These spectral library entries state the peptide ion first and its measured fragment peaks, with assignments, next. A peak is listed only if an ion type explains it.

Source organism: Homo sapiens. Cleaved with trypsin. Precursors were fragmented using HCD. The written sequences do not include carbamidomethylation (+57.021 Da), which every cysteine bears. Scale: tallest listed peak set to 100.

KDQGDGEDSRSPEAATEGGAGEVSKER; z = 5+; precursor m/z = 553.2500
101.072 24 immonium Q
102.056 57 immonium E
112.087 7 immonium R-NH3
129.066 21 GA internal
159.077 9 GE-CO internal
169.061 8 GE-H2O internal
175.119 51 y1
185.092 8 SP internal
187.072 37 GE internal
203.103 31 TE-CO internal
213.088 18 TE-H2O internal
226.119 20 b2-H2O
227.102 7 b2-NH3
231.098 10 TE internal
244.093 9 DQ internal
244.131 17 b2
304.164 10 y2
309.684 10 y5²⁺
402.714 39 y7²⁺
432.257 25 y3
438.232 19 y8²⁺
466.744 9 y9²⁺
467.244 11 y9²⁺ M+1
495.255 100 y10²⁺
519.290 93 y4
544.240 19 b5
550.773 23 y11-H2O²⁺
559.779 35 y11²⁺
588.253 9 b11²⁺
610.298 24 y12²⁺
618.359 54 y5
681.339 7 y14²⁺
701.298 47 b13²⁺
736.819 50 b14²⁺
747.401 21 y6
772.331 21 b15²⁺
804.423 65 y7
845.323 9 b8
875.461 10 y8
989.495 34 y10
Confidence: 90%

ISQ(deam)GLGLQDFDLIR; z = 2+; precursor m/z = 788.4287
143.118 4 GL-CO internal
171.112 3 GL internal
173.129 6 a2
175.119 15 y1
183.113 6 b2-H2O
187.072 4 Q(deam)G internal
199.071 2 SQ(deam)-H2O internal
201.124 7 b2
217.082 3 SQ(deam) internal
256.094 2 SQ(deam)G-H2O internal
274.103 15 SQ(deam)G internal
284.196 2 LGL internal
288.202 6 y2
299.173 4 GLQ internal
312.153 4 b3-H2O
359.193 7 a4
369.178 9 b4-H2O
387.187 17 b4
401.287 13 y3
472.278 10 a5
482.263 5 b5-H2O
500.274 4 b5
516.315 9 y4
529.301 3 a6
539.287 9 b6-H2O
557.293 4 b6
663.384 17 y5
670.371 3 b7
688.367 4 y12²⁺
722.878 4 y13-H2O²⁺
731.883 4 y13²⁺
778.410 32 y6
888.461 4 y7-H2O
889.447 10 y7-NH3
906.469 48 y7
1019.555 19 y8
1059.542 4 y9-NH3
1076.575 100 y9
1189.658 14 y10
1246.683 28 y11
1375.731 6 y12
1462.753 6 y13
Confidence: 99%

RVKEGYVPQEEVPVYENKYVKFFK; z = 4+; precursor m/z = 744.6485
129.102 16 y1-H2O
136.076 18 immonium Y
169.134 9 VP-CO internal
197.129 8 VP internal
198.124 7 PQ-CO internal
226.119 31 PQ internal
259.092 6 EE internal
294.181 10 y2
355.161 18 PQE internal
367.204 9 b6²⁺
384.272 9 b3
407.731 6 b7-H2O²⁺
416.738 18 b7²⁺
441.249 10 y3
484.202 20 PQEE internal
513.315 7 b4
529.297 10 b9²⁺
537.309 6 y8²⁺
569.348 8 y4
570.337 7 b5
583.272 25 PQEEV internal
658.331 13 b11²⁺
683.371 11 y10²⁺
705.402 11 a6
707.868 8 b12²⁺
708.370 9 b12²⁺ M+1
715.374 52 y17³⁺
733.397 26 b6
781.426 38 y12²⁺
804.474 56 a7
830.957 9 y13²⁺
831.472 22 y6
832.468 100 b7
895.472 6 y14²⁺
951.484 10 y15-NH3²⁺
960.001 20 y15²⁺
960.500 35 y15²⁺ M+1
1015.516 15 y16-NH3²⁺
1024.035 6 y16²⁺
1024.530 9 y16²⁺ M+1
1072.559 54 y17²⁺
1202.661 4 y9
1561.844 25 y12
Confidence: 99%